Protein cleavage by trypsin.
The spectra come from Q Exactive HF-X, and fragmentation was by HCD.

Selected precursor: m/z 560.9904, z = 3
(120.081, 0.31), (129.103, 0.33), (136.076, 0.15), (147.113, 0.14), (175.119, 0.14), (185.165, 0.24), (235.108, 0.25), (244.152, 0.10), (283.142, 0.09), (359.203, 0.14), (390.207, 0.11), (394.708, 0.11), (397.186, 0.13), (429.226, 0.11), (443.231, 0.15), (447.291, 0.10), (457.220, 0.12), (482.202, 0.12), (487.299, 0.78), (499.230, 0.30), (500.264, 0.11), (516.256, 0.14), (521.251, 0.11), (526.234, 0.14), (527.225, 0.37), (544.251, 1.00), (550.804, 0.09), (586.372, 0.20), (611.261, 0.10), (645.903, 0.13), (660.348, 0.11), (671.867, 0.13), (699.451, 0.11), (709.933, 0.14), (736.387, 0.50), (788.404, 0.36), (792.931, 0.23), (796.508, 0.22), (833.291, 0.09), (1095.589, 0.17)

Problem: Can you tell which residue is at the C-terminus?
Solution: Residue: lysine (K).

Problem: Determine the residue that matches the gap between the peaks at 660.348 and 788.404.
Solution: The observed gap, 128.056, agrees with the residue mass of glutamine (Q), 128.059.

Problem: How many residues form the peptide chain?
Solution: A total of 14 residues.

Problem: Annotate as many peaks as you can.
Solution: 147.113 is y1; 487.299 is y4; 244.152 is y4++; 586.372 is y5; 699.451 is y6; 796.508 is y7; 645.903 is y11++; 709.933 is y12++; 660.348 is b5; 788.404 is b6; 394.708 is b6++; 443.231 is b7++; 1095.589 is b9; 129.103 is y1-H2O; 235.108 is a2; 120.081 is imm. F

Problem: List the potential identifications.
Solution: DFQLRQPPLVPSRK
Confidence in the match: 99%

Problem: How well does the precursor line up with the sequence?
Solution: The calculated value is m/z 560.9897, and the resulting error is +1.3 ppm.